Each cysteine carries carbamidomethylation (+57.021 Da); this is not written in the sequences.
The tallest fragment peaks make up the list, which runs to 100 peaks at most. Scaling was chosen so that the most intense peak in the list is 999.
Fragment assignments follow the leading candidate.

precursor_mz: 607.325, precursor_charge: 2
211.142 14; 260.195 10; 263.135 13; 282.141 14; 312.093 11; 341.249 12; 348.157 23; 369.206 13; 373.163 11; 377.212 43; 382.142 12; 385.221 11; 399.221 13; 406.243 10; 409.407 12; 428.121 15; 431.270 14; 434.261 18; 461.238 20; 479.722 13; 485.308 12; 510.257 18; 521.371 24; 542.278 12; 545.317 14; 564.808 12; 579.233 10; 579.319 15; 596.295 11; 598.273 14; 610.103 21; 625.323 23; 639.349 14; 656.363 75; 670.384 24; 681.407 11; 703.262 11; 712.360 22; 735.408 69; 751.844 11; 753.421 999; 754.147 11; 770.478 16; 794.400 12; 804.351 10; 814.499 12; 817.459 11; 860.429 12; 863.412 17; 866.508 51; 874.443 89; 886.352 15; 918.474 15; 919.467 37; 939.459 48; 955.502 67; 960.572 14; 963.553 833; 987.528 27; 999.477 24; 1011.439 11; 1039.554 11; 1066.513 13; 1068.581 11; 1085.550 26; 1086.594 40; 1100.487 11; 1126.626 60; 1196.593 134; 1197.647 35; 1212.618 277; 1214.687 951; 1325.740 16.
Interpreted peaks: y6 656.363; y7 753.421; y7++ 377.212; y8 866.508; y9 963.553; y10 1126.626; b3 348.157; b4 461.238; y6-NH3 639.349; y7-H2O 735.408; internal PL 211.142; internal PLTS 399.221
Proposed peptide: SYPLPLTSAHK, 99%
Modified residues: none
Chemical formula: C56H88N14O16
Calculated mass: 1212.6503 Da
Explained intensity: 48%
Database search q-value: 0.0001
Taxon: Periconia digitata
Precursor neutral mass: 1212.635 Da
Residues whose order the peaks leave open: L6-K11
Probable co-eluting peptide: KVIEEAVADIK, 2+, precursor 607.85. Ions: y2 260.195; y8 874.443; b9 955.502; y9 987.528; y10 1086.594

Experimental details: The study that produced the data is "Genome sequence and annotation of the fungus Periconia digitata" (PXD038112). Sample source (organism): Periconia digitata. Conditions of this sample: strain: Y3 (CNCM I-4278); material: mycelium. Digestion enzyme: trypsin. The spectra were recorded on timsTOF Pro.